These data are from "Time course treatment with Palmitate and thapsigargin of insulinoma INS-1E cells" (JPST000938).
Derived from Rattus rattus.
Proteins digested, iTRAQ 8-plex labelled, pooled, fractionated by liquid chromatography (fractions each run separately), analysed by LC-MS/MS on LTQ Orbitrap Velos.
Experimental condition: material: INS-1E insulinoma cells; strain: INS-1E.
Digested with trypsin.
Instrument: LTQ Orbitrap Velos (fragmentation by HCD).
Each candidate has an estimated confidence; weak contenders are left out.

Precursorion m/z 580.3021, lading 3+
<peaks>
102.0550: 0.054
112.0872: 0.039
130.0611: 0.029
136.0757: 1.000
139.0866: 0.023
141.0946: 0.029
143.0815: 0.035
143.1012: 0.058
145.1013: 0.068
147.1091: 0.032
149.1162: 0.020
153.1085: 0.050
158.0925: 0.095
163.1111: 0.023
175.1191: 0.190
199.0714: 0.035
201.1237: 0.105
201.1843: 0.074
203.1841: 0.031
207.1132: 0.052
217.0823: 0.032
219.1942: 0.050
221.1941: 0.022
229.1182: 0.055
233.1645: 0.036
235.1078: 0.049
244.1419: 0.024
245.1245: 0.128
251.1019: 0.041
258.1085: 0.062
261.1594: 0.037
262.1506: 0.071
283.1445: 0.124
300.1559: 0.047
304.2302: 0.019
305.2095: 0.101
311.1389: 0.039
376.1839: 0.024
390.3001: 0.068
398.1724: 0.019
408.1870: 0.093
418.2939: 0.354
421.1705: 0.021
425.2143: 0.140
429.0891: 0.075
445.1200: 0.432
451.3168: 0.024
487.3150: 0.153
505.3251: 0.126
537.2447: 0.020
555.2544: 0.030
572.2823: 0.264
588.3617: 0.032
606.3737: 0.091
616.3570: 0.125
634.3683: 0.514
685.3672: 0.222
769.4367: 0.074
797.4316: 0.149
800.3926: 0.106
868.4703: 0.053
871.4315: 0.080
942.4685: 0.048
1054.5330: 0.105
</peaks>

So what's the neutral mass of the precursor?
Result 1737.884 Da; calc: (m/z − 1.00728) × 3.

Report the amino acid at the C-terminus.
Residue: arginine (R).

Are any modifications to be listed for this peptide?
Yes, the peptide has an iTRAQ 8-plex tag on the N-terminus.

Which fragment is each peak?
102.0550 [imm. E], 112.0872 [imm. R-17], 136.0757 [imm. Y], 143.0815 [int(AA)], 158.0925 [y1-17], 175.1191 [y1], 199.0714 [int(SE-18)], 201.1237 [int(DI-28)], 207.1132 [int(YA-28)], 217.0823 [int(SE)], 229.1182 [int(DI)], 233.1645 [int(IF-28)], 235.1078 [int(YA)], 244.1419 [y2-18], 245.1245 [y2-17], 251.1019 [int(YS)], 258.1085 [int(AAD)], 261.1594 [int(IF)], 262.1506 [y2], 283.1445 [int(FY-28)], 300.1559 [int(ADI)], 305.2095 [cleaved tag], 311.1389 [int(FY)], 376.1839 [int(DIF)], 390.3001 [a1], 398.1724 [int(FYS)], 408.1870 [y3-17], 418.2939 [b1], 421.1705 [int(YAAD)], 425.2143 [y3], 487.3150 [b2-18], 505.3251 [b2], 555.2544 [y4-17], 572.2823 [y4], 606.3737 [a3], 616.3570 [b3-18], 634.3683 [b3], 685.3672 [y5], 769.4367 [a4], 797.4316 [b4], 800.3926 [y6], 868.4703 [b5], 871.4315 [y7], 942.4685 [y8], 1054.5330 [b7]

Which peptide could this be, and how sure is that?
[iTRAQ8plex]-ISEYAADIFYSR
Conf.: secure, 99%

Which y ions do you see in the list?
y1, y2, y3, y4, y5, y6, y7 and y8.

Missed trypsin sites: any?
The peptide contains none.

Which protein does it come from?
Ubiquitin carboxyl-terminal hydrolase 48 (Usp48, Q76LT8, Rattus norvegicus), residues 530 to 541.

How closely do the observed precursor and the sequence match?
From the calculated m/z, 580.3033, an error of -2.1 ppm follows.